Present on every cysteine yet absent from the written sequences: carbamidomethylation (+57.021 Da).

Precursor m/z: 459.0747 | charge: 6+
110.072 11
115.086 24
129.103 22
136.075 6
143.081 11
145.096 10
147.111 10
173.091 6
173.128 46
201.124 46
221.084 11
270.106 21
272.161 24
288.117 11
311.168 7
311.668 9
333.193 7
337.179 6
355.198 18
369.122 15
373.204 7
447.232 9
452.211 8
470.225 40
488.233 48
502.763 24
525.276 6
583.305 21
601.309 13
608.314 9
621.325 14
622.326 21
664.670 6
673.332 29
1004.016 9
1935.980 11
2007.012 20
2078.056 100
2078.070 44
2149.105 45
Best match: SLATDLAAANHFKETHLQKPENWK
Conf.: 0.99
Modified residues: none
Calculated monoisotopic mass: 2748.3984 Da
Precursor error: +2.2 ppm
Matched intensity: 74%
Bond coverage: 12 of 23
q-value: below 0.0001
Observed mass: 2748.405 Da
Matched peaks: 147.111 [y1]; 333.193 [y2]; 447.232 [y3]; 673.332 [y5]; 1935.980 [y15]; 2007.012 [y16]; 1004.016 [y16^2]; 2078.056 [y17]; 2149.105 [y18]; 201.124 [b2]; 272.161 [b3]; 373.204 [b4]; 488.233 [b5]; 601.309 [b6]; 129.103 [y1-H2O]; 355.198 [b4-H2O]; 470.225 [b5-H2O]; 583.305 [b6-H2O]; 173.128 [a2]; 115.086 [int(AA-CO)]; 143.081 [int(AA)]; 145.096 [int(AT-CO)]; 173.091 [int(AT)]; 288.117 [int(ATD)]; 110.072 [imm(H)]

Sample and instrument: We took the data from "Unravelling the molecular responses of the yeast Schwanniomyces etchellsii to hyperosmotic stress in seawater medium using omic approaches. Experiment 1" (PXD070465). Recorded for this sample: organism: Schwanniomyces etchellsii; strain: CECT 11406; material: yeast cells. Digest: trypsin. The peptides were measured on TripleTOF 6600+.